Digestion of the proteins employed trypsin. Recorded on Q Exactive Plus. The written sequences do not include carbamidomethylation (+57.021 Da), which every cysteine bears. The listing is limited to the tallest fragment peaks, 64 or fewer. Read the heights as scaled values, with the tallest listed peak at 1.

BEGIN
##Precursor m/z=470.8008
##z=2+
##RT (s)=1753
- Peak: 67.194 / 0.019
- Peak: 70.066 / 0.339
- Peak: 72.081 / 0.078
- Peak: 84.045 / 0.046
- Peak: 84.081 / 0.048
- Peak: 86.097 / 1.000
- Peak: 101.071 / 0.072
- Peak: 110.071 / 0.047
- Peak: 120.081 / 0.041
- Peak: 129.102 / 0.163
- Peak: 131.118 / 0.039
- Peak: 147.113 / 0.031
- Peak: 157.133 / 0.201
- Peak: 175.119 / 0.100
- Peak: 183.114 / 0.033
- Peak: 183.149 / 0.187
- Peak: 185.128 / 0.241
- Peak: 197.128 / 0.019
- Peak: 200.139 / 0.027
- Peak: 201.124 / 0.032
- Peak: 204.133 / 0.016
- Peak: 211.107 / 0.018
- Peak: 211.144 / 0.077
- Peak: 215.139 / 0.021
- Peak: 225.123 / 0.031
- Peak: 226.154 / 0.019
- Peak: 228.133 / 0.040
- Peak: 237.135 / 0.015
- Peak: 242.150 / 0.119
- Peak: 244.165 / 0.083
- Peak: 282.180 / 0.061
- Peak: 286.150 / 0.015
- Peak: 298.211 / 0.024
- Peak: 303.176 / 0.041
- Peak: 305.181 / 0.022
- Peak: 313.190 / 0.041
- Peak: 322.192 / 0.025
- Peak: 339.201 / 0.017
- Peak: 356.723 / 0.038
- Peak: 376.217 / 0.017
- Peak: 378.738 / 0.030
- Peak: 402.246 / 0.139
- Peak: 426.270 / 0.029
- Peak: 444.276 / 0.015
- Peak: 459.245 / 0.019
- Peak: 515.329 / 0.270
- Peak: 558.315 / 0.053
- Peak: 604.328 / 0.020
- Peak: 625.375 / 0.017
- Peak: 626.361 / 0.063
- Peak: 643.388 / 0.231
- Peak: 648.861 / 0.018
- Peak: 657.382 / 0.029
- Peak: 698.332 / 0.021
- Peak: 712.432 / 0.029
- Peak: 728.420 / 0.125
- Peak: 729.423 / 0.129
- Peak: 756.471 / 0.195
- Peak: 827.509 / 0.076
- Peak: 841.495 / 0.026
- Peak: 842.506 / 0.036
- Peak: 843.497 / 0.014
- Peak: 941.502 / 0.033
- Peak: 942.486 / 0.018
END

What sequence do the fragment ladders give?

Precursor m/z = 470.8008, charge = 2+, neutral mass = 939.587 Da.

We read the y series from the C-terminus, starting from water plus a proton (19.018):
y1 175.119: +156.101 = R
y2 303.176: +128.057 = Q
y3 402.246: +99.070 = V
y4 515.329: +113.083 = L/I
y5 643.388: +128.059 = Q
y6 756.471: +113.083 = L/I
y7 827.509: +71.038 = A
Step from the final y ion to the whole peptide (MH+): 113.09 = L/I

Starting from a proton (1.007), the b series reads from the N-terminus:
b2 185.128: +184.121 = a mass that would fit A + L/I
b3 298.211: +113.083 = L/I
b4 426.270: +128.059 = Q

The peptide in the match is LALQIVQR, at 939.587 Da by calculation. The masses do not tell L from I, so that choice is not read from the ladders.

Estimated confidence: 99%
Explained peaks:
175.12  y1+
303.18  y2+
402.25  y3+
515.33  y4+
643.39  y5+
756.47  y6+
378.74  y6++
827.51  y7+
185.13  b2+
298.21  b3+
426.27  b4+
286.15  y2-NH3+
626.36  y5-NH3+
157.13  a2+
200.14  internal-VQ-CO
228.13  internal-VQ
242.15  internal-LQ
72.08  V immonium
84.05  Q-NH3 immonium
86.10  L/I immonium
101.07  Q immonium